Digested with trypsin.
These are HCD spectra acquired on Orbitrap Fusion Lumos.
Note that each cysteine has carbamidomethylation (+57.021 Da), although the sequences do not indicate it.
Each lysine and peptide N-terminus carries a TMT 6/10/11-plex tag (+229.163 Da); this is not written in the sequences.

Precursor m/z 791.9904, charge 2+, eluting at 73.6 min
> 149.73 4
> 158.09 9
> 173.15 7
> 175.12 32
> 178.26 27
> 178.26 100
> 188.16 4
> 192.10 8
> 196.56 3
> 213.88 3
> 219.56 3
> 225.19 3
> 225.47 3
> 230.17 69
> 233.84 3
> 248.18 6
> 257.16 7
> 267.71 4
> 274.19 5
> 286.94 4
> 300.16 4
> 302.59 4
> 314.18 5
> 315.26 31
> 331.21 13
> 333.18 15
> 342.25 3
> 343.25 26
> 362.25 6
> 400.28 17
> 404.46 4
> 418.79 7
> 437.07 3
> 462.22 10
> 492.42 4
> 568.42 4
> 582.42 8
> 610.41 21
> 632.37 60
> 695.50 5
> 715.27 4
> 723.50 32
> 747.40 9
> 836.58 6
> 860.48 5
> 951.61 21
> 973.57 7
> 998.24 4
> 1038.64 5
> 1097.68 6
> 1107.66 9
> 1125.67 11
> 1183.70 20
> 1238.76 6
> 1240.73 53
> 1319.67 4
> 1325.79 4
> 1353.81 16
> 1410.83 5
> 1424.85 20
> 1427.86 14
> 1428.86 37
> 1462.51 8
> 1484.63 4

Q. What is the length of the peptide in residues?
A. Peptide length = 13 residues.

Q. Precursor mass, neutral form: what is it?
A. Computed: 1581.966 Da. Method: (m/z − 1.00728) × 2.

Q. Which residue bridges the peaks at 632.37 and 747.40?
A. The step is 115.03; aspartate (D) has residue mass 115.03 and matches it.

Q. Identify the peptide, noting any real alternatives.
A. LGPLLLDSSLAVR
P(correct): 99%
Next best: none

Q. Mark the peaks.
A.
mz,ion
158.09,y1-NH3
175.12,y1
230.17,tag ion
257.16,y2-NH3
274.19,y2
315.26,a1
343.25,b1
400.28,b2
582.42,a4
610.41,b4
632.37,y6
695.50,a5
723.50,b5
747.40,y7
836.58,b6
860.48,y8
951.61,b7
973.57,y9
1038.64,b8
1097.68,a9
1107.66,b9-H2O
1125.67,b9
1183.70,y11
1238.76,b10
1240.73,y12

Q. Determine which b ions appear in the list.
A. b1, b2, b4, b5, b6, b7, b8, b9 and b10.